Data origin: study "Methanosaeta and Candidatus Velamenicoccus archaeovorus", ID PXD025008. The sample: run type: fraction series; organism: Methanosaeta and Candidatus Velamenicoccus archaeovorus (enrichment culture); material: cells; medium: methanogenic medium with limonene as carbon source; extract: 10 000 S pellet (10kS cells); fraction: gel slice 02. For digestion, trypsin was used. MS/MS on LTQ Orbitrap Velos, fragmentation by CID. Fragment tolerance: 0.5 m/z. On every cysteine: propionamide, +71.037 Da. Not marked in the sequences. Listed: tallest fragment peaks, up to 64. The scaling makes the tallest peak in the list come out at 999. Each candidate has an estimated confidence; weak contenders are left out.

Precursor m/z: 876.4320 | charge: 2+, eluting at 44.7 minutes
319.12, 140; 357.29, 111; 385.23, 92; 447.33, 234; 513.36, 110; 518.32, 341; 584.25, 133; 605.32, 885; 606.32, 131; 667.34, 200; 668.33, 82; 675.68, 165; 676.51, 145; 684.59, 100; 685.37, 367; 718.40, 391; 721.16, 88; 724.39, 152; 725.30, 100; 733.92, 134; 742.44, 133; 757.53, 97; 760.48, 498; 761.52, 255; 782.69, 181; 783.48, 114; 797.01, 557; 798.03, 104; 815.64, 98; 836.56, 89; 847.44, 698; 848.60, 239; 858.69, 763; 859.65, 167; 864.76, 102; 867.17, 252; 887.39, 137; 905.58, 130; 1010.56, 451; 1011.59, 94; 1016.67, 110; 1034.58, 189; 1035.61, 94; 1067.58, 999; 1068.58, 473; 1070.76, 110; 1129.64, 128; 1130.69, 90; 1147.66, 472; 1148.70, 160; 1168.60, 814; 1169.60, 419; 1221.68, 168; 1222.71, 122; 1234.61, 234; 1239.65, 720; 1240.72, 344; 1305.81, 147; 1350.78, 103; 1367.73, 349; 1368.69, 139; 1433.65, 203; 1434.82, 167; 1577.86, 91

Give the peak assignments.
y3 319.12, y4 447.33, y5 518.32, y6 605.32, y7 718.40, y8 847.44, y9 1010.56, y10 1067.58, y11 1168.60, y12 1239.65, y13 1367.73, y13²⁺ 684.59, y14²⁺ 733.92, b4 385.23, b5 513.36, b6 584.25, b7 685.37, b8 742.44, b9 905.58, b10 1034.58, b11 1147.66, b12 1234.61, b13 1305.81, b14 1433.65, b16 1577.86, b7-H2O 667.34, b8-H2O 724.39, b9-H2O 887.39, b11-H2O 1129.64, a4 357.29, y6 isotope 606.32, y8 isotope 848.60, y9 isotope 1011.59, b10 isotope 1035.61, y10 isotope 1068.58, b11-H2O isotope 1130.69, b11 isotope 1148.70, y11 isotope 1169.60, y12 isotope 1240.72, y13 isotope 1368.69, b14 isotope 1434.82

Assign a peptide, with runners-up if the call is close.
GLDVQATGYELSAQGSR (99%)

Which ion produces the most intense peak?
The ion y10 accounts for m/z 1067.58: the last 10 residues (GYELSAQGSR), charge 1+.